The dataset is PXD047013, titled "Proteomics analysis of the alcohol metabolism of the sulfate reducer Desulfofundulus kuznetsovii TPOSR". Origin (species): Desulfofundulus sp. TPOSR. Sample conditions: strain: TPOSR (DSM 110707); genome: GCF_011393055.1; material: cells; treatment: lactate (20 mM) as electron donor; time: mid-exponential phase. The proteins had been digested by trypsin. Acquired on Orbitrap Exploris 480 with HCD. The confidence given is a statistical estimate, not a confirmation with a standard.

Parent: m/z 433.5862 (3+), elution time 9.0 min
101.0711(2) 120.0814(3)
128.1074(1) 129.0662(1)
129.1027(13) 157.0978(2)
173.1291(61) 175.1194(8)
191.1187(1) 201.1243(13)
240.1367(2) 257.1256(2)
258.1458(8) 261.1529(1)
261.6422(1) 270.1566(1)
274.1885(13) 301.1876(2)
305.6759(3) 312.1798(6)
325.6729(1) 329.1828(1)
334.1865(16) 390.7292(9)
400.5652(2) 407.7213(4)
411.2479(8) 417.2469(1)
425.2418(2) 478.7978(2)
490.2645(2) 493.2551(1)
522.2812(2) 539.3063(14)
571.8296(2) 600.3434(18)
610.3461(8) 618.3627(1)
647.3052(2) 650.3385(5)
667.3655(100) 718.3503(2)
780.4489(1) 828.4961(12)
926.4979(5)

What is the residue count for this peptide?
A total of 12 residues.

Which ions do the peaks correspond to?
[(175.1194, "y1"), (274.1885, "y2"), (490.2645, "y4"), (618.3627, "y5"), (828.4961, "y7"), (478.7978, "y8++"), (571.8296, "y10++"), (600.3434, "y11++"), (400.5652, "y11+++"), (157.0978, "b2"), (129.1027, "a2")]

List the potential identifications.
VGGEKPIKTDVR
Confidence in the match: 99%